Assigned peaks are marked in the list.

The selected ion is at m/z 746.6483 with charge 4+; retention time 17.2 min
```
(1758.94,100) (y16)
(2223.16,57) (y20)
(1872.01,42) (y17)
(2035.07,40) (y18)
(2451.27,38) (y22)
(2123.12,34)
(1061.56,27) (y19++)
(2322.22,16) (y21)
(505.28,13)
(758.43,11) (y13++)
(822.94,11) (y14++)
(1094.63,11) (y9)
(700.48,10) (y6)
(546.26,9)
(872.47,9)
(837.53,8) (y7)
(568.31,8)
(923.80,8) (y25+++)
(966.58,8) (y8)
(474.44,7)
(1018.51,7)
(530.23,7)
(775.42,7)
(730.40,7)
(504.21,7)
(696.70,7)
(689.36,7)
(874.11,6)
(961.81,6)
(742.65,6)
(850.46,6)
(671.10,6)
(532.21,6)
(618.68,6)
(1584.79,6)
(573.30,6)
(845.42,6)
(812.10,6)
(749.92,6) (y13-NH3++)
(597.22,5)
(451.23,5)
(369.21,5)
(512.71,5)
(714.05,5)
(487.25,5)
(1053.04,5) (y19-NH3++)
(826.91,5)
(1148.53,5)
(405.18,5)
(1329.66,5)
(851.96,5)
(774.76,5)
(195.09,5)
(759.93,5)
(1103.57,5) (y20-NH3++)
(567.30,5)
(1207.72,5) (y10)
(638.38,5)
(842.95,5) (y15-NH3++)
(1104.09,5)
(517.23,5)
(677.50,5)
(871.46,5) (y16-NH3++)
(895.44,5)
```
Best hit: LTNGFEVTSYIGGEGHNLQEHSVILIR, probability 0.99
Elemental formula: C132H207N37O42
Theoretical neutral mass: 2982.5199 Da
Mass error: +14.8 ppm
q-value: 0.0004
Neutral mass: 2982.564 Da
Order not fixed by the main ion series: L1-T2, N3-F5, G15-N17, S22-R27

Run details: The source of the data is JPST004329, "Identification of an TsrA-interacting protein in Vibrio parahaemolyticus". TsrA-His6 immobilised on Ni-NTA beads and incubated with V. parahaemolyticus lysate; bound proteins separated by SDS-PAGE, Coomassie stained, ~17 kDa band excised for LC-MS/MS protein identification. Sample conditions: organism: Vibrio parahaemolyticus; strain: RIMD2210633. Cleaved with trypsin.